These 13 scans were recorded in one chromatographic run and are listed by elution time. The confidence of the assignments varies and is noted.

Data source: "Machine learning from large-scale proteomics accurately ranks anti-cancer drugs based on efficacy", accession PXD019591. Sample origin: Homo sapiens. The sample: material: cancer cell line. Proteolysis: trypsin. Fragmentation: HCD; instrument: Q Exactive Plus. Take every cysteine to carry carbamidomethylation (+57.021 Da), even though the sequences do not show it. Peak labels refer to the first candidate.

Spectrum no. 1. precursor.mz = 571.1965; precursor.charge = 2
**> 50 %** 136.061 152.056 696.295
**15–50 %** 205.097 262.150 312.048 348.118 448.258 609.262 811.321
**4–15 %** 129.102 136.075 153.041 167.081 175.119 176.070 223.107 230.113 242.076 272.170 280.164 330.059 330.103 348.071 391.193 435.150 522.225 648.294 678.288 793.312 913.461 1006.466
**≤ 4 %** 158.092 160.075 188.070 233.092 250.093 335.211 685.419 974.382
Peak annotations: 136.075 [Y immonium] | 158.092 [y1-NH3] | 175.119 [y1] | 233.092 [b2-H3PO4] | 262.150 [y2] | 348.118 [b3-H3PO4] | 391.193 [y3] | 435.150 [b4-H3PO4] | 522.225 [y4] | 609.262 [y5] | 678.288 [y6-H2O] | 696.295 [y6] | 793.312 [y7-H2O] | 811.321 [y7] | 974.382 [y8]
Peptide: S[+79.9663]YDSSMESR
Posterior probability: 99%
Runners-up: none close
Modifications: phosphorylation on S1; Elemental formula: C41H65N12O22PS; Protein: Pre-mRNA-splicing factor CWC22 homolog (CWC22, Q9HCG8); Order not fixed by the main ion series: none

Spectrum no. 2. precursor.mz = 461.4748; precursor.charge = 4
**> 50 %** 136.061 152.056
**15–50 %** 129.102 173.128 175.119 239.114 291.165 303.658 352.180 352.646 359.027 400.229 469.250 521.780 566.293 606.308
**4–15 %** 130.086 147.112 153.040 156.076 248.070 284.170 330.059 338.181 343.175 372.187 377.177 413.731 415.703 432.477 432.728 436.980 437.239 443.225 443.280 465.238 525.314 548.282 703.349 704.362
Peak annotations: 175.119 [y1] | 239.114 [b2] | 303.658 [y5-H3PO4^2+] | 338.181 [b3] | 343.175 [b6-H2O^2+] | 352.180 [b6^2+] | 352.646 [y5^2+] | 372.187 [y6-H3PO4^2+] | 377.177 [y12^4+] | 400.229 [y3] | 415.703 [y7-H3PO4^2+] | 436.980 [precursor-H3PO4^4+] | 465.238 [y8-H3PO4^2+] | 469.250 [y4-H3PO4] | 521.780 [y9-H3PO4^2+] | 548.282 [b5-H2O] | 566.293 [b5] | 606.308 [y5-H3PO4] | 703.349 [b6] | 704.362 [y12-H3PO4^2+]
Peptide: HTVVEHLVSHHS[+79.9663]PQR
Posterior probability: 99%
Runners-up: none close
Modifications: phosphorylation on S12; Elemental formula: C76H120N27O25P; Protein: Zinc finger protein 362 (ZNF362, Q5T0B9); Order not fixed by the main ion series: H1-T2, V4-E5, L7-H10, H11-S12, P13-Q14

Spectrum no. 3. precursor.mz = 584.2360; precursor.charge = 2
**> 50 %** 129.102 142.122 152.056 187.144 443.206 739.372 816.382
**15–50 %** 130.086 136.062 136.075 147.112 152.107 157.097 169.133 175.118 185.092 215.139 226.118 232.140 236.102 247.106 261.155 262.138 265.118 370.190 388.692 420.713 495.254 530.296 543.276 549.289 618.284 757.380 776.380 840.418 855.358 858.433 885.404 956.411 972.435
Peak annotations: 129.102 [y1-H2O] | 130.086 [y1-NH3] | 147.112 [y1] | 187.144 [a2] | 215.139 [b2] | 261.155 [y2] | 530.296 [y5-H3PO4] | 855.358 [y8-H3PO4] | 956.411 [y9-H3PO4]
Peptide: LTGS[+79.9663]TSS[+79.9663]LNK
Posterior probability: 45%
Runners-up: LTGS[+79.9663]TS[+79.9663]SLNK (confidence 35%); LTGST[+79.9663]SS[+79.9663]LNK (confidence 5%)
The doubt is over which residue is modified.
Protein: Exocyst complex component 1 (EXOC1, Q9NV70)

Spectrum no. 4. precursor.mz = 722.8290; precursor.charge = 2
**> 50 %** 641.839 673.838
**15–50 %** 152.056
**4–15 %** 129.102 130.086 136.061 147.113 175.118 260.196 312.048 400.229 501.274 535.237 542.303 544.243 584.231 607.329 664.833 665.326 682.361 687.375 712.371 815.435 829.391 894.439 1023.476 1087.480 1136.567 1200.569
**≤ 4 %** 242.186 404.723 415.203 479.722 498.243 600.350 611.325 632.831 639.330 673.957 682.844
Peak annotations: 129.102 [y1-H2O] | 130.086 [y1-NH3] | 147.113 [y1] | 242.186 [y2-H2O] | 260.196 [y2] | 415.203 [b8-H3PO4^2+] | 479.722 [b9-H3PO4^2+] | 498.243 [b5-H3PO4] | 544.243 [b10-H3PO4^2+] | 584.231 [b10-H2O^2+] | 607.329 [y11-CH4SO^2+] | 611.325 [b6-H3PO4] | 639.330 [y11^2+] | 665.326 [y5] | 673.838 [precursor-H3PO4^2+] | 682.361 [b7-H3PO4] | 829.391 [b8-H3PO4] | 1087.480 [b10-H3PO4] | 1200.569 [b11-H3PO4]
Peptide: S[+79.9663]RQGSLAM[+15.9949]EELK
Posterior probability: 85%
Runners-up: SRQGS[+79.9663]LAM[+15.9949]EELK (confidence 15%)
The doubt is over which residue is modified.
Modifications: phosphorylation on S1 and oxidation on M8; Elemental formula: C55H98N17O24PS; Protein: Leukosialin (SPN, P16150); Order not fixed by the main ion series: R2-A7, M8-E10

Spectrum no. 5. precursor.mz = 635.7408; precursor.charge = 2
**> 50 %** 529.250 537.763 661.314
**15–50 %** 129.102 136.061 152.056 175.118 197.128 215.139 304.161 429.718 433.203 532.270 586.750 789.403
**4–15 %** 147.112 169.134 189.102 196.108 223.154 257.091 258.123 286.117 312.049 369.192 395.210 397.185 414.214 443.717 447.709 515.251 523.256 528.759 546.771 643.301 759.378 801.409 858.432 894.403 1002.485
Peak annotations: 175.118 [y1] | 258.123 [y4-NH3^2+] | 304.161 [y2] | 395.210 [y6^2+] | 429.718 [y7-H3PO4^2+] | 433.203 [y3] | 532.270 [y4] | 586.750 [precursor-H3PO4^2+] | 643.301 [y5-H2O] | 661.314 [y5] | 789.403 [y6] | 858.432 [y7-H3PO4]
Peptide: S[+79.9663]FS[+79.9663]KEVEER
Posterior probability: 99%
Runners-up: none close
Modifications: phosphorylation on S1 and phosphorylation on S3; Elemental formula: C47H77N13O24P2; Protein: Eukaryotic translation initiation factor 4 gamma 1 (EIF4G1, Q04637); Order not fixed by the main ion series: S1-S3

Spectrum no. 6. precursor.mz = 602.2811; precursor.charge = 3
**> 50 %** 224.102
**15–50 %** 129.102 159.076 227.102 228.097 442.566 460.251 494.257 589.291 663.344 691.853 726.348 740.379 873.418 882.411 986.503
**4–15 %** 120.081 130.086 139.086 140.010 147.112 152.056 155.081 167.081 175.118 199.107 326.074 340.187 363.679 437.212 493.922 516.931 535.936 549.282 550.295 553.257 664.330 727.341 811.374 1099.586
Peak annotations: 120.081 [F immonium] | 129.102 [y1-H2O] | 130.086 [y1-NH3] | 147.112 [y1] | 155.081 [internal PG] | 159.076 [b2] | 199.107 [internal PE-CO] | 227.102 [internal PE] | 228.097 [b3-H3PO4] | 326.074 [b3] | 340.187 [internal PEL] | 363.679 [y6^2+] | 437.212 [y7^2+] | 460.251 [y4] | 493.922 [y13^3+] | 494.257 [internal PGPEL] | 550.295 [y9^2+] | 589.291 [y5] | 663.344 [y11^2+] | 691.853 [y12^2+] | 726.348 [y6] | 740.379 [y13^2+] | 873.418 [y7] | 986.503 [y8] | 1099.586 [y9]
Peptide: TGS[+79.9663]PGPELLFHEGQQK
Posterior probability: 95%
Runners-up: none close
Modifications: phosphorylation on S3; Elemental formula: C76H118N21O28P; Protein: Zinc finger MYM-type protein 3 (ZMYM3, Q14202); Order not fixed by the main ion series: T1-G2, P6-E7, G13-Q15

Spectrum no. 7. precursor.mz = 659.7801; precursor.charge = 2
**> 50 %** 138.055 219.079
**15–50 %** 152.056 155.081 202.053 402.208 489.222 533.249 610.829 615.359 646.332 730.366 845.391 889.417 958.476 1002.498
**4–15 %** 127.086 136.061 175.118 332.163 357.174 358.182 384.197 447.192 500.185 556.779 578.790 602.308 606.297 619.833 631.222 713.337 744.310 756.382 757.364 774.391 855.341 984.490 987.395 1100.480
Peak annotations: 155.081 [b2-CH4SO] | 175.118 [y1] | 219.079 [b2] | 332.163 [b3] | 357.174 [internal LDQ] | 402.208 [y4-H3PO4] | 447.192 [b4] | 500.185 [y4] | 533.249 [y5-H3PO4] | 631.222 [y5] | 646.332 [y6-H3PO4] | 744.310 [y6] | 774.391 [y7-H3PO4] | 855.341 [y7-NH3] | 889.417 [y8-H3PO4] | 987.395 [y8] | 1002.498 [y9-H3PO4] | 1100.480 [y9]
Peptide: AM[+15.9949]LDQLMGTS[+79.9663]R
Posterior probability: 75%
Runners-up: AM[+15.9949]LDQLMGT[+79.9663]SR (confidence 25%)
The doubt is over which residue is modified.
Protein: Putative RNA-binding protein Luc7-like 2 (LUC7L2, Q9Y383)

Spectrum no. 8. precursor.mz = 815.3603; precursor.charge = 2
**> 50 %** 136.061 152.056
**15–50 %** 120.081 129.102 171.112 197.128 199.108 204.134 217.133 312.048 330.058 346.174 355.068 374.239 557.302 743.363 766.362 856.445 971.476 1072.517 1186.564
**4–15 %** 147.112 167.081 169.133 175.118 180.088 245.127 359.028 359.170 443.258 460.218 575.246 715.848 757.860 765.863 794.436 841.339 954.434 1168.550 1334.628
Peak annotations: 120.081 [F immonium] | 129.102 [y1-H2O] | 147.112 [y1] | 171.112 [a2] | 199.108 [b2] | 204.134 [y2] | 217.133 [internal PF-CO] | 245.127 [internal PF] | 346.174 [b3] | 359.170 [internal PFN] | 374.239 [y4] | 443.258 [y5-H3PO4] | 460.218 [b4] | 557.302 [y6-H3PO4] | 575.246 [internal PFNTD] | 715.848 [y14-H3PO4^2+] | 743.363 [y8-H3PO4] | 766.362 [precursor-H3PO4^2+] | 841.339 [y8] | 856.445 [y9-H3PO4] | 954.434 [y9] | 971.476 [y10-H3PO4] | 1072.517 [y11-H3PO4] | 1186.564 [y12-H3PO4]
Peptide: TPFNTDLGENS[+79.9663]GIGK
Posterior probability: 99%
Runners-up: none close
Modifications: phosphorylation on S11; Elemental formula: C66H105N18O28P; Protein: Mis18-binding protein 1 (MIS18BP1, Q6P0N0); Order not fixed by the main ion series: T1-P2, T5-D6, G8-S11, G12-I13

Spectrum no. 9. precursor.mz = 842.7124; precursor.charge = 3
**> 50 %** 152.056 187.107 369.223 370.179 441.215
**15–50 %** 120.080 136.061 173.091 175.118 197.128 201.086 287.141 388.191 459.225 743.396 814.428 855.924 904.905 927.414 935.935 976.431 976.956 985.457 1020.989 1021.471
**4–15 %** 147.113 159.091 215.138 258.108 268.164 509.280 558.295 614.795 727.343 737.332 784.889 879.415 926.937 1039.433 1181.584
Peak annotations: 173.091 [internal TA] | 175.118 [y1] | 197.128 [internal LT-H2O] | 201.086 [internal EA] | 215.138 [internal LT] | 287.141 [b2] | 369.223 [y3] | 370.179 [b3-H2O] | 388.191 [b3] | 441.215 [b4-H2O] | 459.225 [b4] | 509.280 [y5-H3PO4] | 558.295 [b5] | 727.343 [y14-H3PO4^2+] | 743.396 [y7-H3PO4] | 814.428 [y8-H3PO4] | 855.924 [y17-H3PO4^2+] | 904.905 [y17^2+] | 935.935 [y18-H3PO4^2+] | 985.457 [y19-H3PO4^2+] | 1020.989 [y20-H3PO4^2+] | 1181.584 [y11-H3PO4]
Peptide: [+42.0106]-MLTAVCGSLGSQHTEAPHAS[+79.9663]PPR
Posterior probability: 99%
Runners-up: none close
Modifications: acetylation on the N-terminus and phosphorylation on S20; Elemental formula: C102H165N32O37PS2; Protein: Transcription factor Sp6 (SP6, Q3SY56); Order not fixed by the main ion series: M1-L2, G7-S20

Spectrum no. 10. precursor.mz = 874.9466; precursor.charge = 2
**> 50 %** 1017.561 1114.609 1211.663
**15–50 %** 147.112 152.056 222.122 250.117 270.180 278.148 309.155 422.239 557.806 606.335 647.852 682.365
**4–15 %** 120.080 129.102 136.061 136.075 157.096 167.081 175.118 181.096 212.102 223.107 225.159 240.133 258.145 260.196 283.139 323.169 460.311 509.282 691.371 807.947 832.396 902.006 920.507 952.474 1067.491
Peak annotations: 129.102 [a2] | 136.075 [Y immonium] | 147.112 [y1] | 157.096 [b2] | 240.133 [internal GLS-H2O] | 258.145 [internal GLS] | 260.196 [y2] | 270.180 [b3] | 460.311 [y4] | 509.282 [y9^2+] | 557.806 [y10^2+] | 606.335 [y11^2+] | 647.852 [y12-H3PO4^2+] | 691.371 [y13-H3PO4^2+] | 920.507 [y8] | 1017.561 [y9] | 1114.609 [y10] | 1211.663 [y11]
Peptide: VGLST[+79.9663]PPPPAYESIIK
Posterior probability: 90%
Runners-up: VGLS[+79.9663]TPPPPAYESIIK (confidence 5%)
The doubt is over which residue is modified.
Modifications: phosphorylation on T5; Elemental formula: C78H126N17O26P; Protein: Myc target protein 1 (MYCT1, Q8N699); Order not fixed by the main ion series: V1-G2, S4-T5, P9-E12, S13-I14

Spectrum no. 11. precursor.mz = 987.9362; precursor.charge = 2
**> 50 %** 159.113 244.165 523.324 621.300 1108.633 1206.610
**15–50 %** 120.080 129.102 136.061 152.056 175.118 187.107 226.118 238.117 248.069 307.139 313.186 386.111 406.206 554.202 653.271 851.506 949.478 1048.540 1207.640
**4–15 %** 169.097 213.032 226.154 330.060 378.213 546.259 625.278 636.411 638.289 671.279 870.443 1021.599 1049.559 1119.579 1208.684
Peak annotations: 129.102 [y1-H2O] | 159.113 [internal VS-CO] | 169.097 [internal PA] | 187.107 [internal VS] | 226.154 [y2-H2O] | 244.165 [y2] | 248.069 [b2] | 313.186 [y3-H3PO4] | 523.324 [y5-H3PO4] | 621.300 [y5] | 636.411 [y6-H3PO4] | 671.279 [b7-H3PO4] | 949.478 [y8] | 1021.599 [y10-H3PO4] | 1048.540 [y9] | 1108.633 [y11-H3PO4] | 1119.579 [y10] | 1206.610 [y11]
Peptide: SCSS[+79.9663]PAVSAVSQLPLS[+79.9663]PK
Posterior probability: 80%
Runners-up: SCS[+79.9663]SPAVSAVSQLPLS[+79.9663]PK (confidence 20%)
The doubt is over which residue is modified.
Protein: Little elongation complex subunit 1 (ICE1, Q9Y2F5)

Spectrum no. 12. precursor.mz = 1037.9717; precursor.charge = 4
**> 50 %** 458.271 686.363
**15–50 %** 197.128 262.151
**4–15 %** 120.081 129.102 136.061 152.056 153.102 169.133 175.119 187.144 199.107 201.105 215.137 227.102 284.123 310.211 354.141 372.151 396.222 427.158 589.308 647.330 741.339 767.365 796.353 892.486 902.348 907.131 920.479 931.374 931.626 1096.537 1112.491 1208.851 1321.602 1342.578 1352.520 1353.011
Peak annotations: 120.081 [F immonium] | 169.133 [internal PV-CO] | 175.119 [y1] | 197.128 [internal PV] | 199.107 [internal EP-CO] | 227.102 [internal EP] | 262.151 [y2] | 284.123 [internal EPG] | 354.141 [b3-H2O] | 372.151 [b3] | 396.222 [internal PGLQ] | 458.271 [y4] | 589.308 [y5] | 686.363 [y6] | 767.365 [b7] | 1112.491 [b10] | 1321.602 [b12-H2O] | 1342.578 [y12-H3PO4]
Peptide: QNEPGLQTEDVQKPPLQMDNSVFLDDDS[+79.9663]NQPMPVSR
Posterior probability: 75%
Runners-up: QNEPGLQTEDVQKPPLQMDNS[+79.9663]VFLDDDSNQPMPVSR (confidence 10%); other (confidence 15%)
The doubt is over which residue is modified.
Protein: UPF0688 protein C1orf174 (C1orf174, Q8IYL3)

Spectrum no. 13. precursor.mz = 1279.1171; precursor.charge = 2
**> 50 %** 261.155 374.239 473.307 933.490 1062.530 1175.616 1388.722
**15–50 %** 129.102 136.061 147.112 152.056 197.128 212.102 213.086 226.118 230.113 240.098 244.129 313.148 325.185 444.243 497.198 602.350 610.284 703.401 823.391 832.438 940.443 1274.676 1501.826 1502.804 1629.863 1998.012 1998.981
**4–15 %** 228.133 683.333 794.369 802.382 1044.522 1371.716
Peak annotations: 129.102 [y1-H2O] | 147.112 [y1] | 197.128 [b2-H2O] | 212.102 [internal TQ-H2O] | 228.133 [internal LN] | 230.113 [internal TQ] | 244.129 [y2-NH3] | 261.155 [y2] | 325.185 [b3-H2O] | 374.239 [y3] | 444.243 [b4] | 473.307 [y4] | 602.350 [y5] | 703.401 [y6] | 832.438 [y7] | 933.490 [y8] | 1044.522 [y9-H2O] | 1062.530 [y9] | 1175.616 [y10] | 1274.676 [y11] | 1371.716 [y12-NH3] | 1388.722 [y12] | 1501.826 [y13] | 1629.863 [y14]
Peptide: LTQTSS[+79.9663]TEQLNVLETETEVLNK
Posterior probability: 40%
Runners-up: LTQTS[+79.9663]STEQLNVLETETEVLNK (confidence 35%); LTQTSST[+79.9663]EQLNVLETETEVLNK (confidence 15%)
The doubt is over which residue is modified.
Protein: WD repeat-containing protein 44 (WDR44, Q5JSH3)